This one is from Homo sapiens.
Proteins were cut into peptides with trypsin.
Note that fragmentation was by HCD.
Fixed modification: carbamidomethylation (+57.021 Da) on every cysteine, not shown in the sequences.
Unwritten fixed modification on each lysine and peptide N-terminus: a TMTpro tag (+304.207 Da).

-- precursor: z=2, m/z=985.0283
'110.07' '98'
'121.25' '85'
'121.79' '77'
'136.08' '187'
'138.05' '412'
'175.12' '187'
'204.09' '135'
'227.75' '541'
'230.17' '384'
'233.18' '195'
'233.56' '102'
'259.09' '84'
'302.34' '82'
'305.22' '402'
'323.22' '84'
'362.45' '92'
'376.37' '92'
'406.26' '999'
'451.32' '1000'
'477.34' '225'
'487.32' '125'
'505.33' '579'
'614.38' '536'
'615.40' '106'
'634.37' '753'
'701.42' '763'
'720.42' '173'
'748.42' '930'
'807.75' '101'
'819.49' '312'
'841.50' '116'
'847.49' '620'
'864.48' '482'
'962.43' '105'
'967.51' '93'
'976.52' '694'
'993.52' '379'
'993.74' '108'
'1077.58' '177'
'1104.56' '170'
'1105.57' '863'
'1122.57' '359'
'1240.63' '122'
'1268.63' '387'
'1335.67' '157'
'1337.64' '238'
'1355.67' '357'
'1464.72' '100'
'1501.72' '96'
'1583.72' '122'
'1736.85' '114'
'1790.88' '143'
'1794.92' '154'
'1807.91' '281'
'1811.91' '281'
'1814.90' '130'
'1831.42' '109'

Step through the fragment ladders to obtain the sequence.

Precursor m/z 985.0283, charge 2+, neutral mass 1968.042 Da.

y ions in order from the C-terminus, measured from water plus a proton (19.018):
y1 451.32: +432.30 = K(+304.21)
y2 614.38: +163.06 = Y
y3 701.42: +87.04 = S
y4 864.48: +163.06 = Y
y5 993.52: +129.04 = E
y6 1122.57: +129.05 = E
y8 1335.67: +213.10 = a gap (could be N + V, in either order)
y9 1464.72: +129.05 = E
Last y ion to whole peptide (MH+): 504.33 = a gap (could be L/I + S, or T + V, after taking off the terminal +304.21, in either order)

b ladder, read from the N-terminal end, beginning with a proton (1.007):
b1 406.26: +405.25 = T with the terminal +304.21
b2 505.33: +99.07 = V
b3 634.37: +129.04 = E
b4 748.42: +114.05 = N
b5 847.49: +99.07 = V
b6 976.52: +129.03 = E
b7 1105.57: +129.05 = E
b8 1268.63: +163.06 = Y
b9 1355.67: +87.04 = S
Beyond the last b ion, up to the whole peptide (MH+, less water): 595.37 = a gap (could be K(+304.21) + Y, in either order)

The spectrum is assigned to TVENVEEYSYK, calculated mass 1968.034 Da.

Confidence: 0.99
Annotated peaks: 451.32: y1 | 614.38: y2 | 701.42: y3 | 864.48: y4 | 993.52: y5 | 1122.57: y6 | 1335.67: y8 | 1464.72: y9 | 406.26: b1 | 505.33: b2 | 634.37: b3 | 748.42: b4 | 847.49: b5 | 976.52: b6 | 1105.57: b7 | 1268.63: b8 | 1355.67: b9 | 1104.56: y6-H2O | 487.32: b2-H2O | 1501.72: b10-NH3 | 477.34: a2 | 720.42: a4 | 819.49: a5 | 1077.58: a7 | 1240.63: a8 | 259.09: int. EE | 136.08: immonium Y | 305.22: tag ion